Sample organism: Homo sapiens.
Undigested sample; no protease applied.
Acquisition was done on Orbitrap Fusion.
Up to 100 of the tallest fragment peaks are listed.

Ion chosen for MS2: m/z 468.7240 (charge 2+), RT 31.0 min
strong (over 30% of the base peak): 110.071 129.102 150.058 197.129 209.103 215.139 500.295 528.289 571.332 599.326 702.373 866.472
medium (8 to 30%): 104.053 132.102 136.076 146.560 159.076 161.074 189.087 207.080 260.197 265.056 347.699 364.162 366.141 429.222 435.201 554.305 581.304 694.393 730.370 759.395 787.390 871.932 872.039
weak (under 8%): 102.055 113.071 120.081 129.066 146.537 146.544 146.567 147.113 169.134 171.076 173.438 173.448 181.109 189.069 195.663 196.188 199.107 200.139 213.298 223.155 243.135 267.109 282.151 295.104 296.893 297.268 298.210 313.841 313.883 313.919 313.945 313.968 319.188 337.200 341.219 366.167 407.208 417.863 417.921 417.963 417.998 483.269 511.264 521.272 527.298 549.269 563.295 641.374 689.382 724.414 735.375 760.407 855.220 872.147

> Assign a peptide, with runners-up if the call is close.
1. RTNGVAMGM: 0.98

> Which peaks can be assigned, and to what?
104.05 (imm M) | 150.06 (y1) | 189.07 (y2-H2O) | 207.08 (y2) | 429.22 (b4) | 500.30 (a5) | 511.26 (b5-NH3) | 528.29 (b5) | 571.33 (a6) | 599.33 (b6) | 702.37 (a7) | 730.37 (b7) | 759.40 (a8) | 787.39 (b8)

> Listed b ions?
b4, b5, b6, b7 and b8.